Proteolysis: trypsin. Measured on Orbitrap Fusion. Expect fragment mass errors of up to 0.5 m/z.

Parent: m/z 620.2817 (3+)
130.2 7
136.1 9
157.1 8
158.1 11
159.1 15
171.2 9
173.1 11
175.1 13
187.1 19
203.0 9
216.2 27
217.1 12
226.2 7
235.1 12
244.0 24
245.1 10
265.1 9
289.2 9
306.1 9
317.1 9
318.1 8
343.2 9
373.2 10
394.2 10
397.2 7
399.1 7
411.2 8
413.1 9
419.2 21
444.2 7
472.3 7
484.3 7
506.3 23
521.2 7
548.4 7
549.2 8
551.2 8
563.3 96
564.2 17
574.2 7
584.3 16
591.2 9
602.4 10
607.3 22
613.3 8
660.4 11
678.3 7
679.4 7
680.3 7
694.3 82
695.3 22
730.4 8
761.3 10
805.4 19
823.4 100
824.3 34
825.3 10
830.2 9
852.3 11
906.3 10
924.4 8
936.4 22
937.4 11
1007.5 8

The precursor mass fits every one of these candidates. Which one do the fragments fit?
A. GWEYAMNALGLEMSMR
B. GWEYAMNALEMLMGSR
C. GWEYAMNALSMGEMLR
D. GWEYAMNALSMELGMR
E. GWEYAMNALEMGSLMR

Best fit: E

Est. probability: 99%
Peak identities: 136.1 (imm Y) | 157.1 (y_1-H2O) | 158.1 (y_1-NH3) | 159.1 (imm W) | 175.1 (y_1) | 216.2 (a_2) | 226.2 (b_2-H2O) | 244.0 (b_2) | 306.1 (y_2) | 373.2 (b_3) | 419.2 (y_3) | 506.3 (y_4) | 563.3 (y_5) | 564.2 (y_5 13C) | 574.2 (b_10-H2O²⁺) | 607.3 (b_5) | 694.3 (y_6) | 695.3 (y_6 13C) | 805.4 (y_7-H2O) | 823.4 (y_7) | 824.3 (y_7 13C) | 852.3 (b_7) | 936.4 (y_8) | 937.4 (y_8 13C) | 1007.5 (y_9)